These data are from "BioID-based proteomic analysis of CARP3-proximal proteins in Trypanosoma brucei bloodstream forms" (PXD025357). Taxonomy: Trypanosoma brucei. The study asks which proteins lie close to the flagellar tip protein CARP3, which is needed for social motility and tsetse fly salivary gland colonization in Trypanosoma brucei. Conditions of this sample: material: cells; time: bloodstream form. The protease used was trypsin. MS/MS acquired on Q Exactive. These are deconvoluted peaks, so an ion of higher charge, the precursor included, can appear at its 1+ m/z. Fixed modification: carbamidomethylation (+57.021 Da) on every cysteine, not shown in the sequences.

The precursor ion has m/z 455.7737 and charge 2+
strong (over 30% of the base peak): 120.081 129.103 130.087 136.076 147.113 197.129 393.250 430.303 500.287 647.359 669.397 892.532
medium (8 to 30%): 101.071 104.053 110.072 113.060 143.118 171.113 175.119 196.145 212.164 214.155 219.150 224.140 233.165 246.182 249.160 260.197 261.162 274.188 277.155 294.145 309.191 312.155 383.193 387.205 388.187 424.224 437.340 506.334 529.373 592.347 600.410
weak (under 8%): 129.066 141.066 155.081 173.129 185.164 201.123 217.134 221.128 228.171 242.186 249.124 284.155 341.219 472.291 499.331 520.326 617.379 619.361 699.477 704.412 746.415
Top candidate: QLYLFVK, 99%
Theoretical neutral mass: 909.5324 Da | Error: +0.5 ppm | Explained intensity: 55% | Protein: Gim5A protein (Tb09.211.2730, Q38DN1) | Position in protein: 140-146 | Species: Trypanosoma brucei | Precursor neutral mass: 909.533 Da
What each peak is: 136.076 immonium Y | 147.113 y1 | 120.081 immonium F | 129.103 y1-H2O | 130.087 y1-NH3 | 393.250 y3 | 669.397 y5 | 647.359 b5-H2O | 500.287 b4-H2O | 246.182 y2 | 506.334 y4 | 277.155 int(LY) | 224.140 b2-H2O | 214.155 a2 | 387.205 b3-H2O | 261.162 int(LF) | 233.165 int(LF-CO) | 424.224 int(YLF) | 388.187 b3-NH3 | 249.160 int(LY-CO) | 101.071 a1 | 228.171 y2-H2O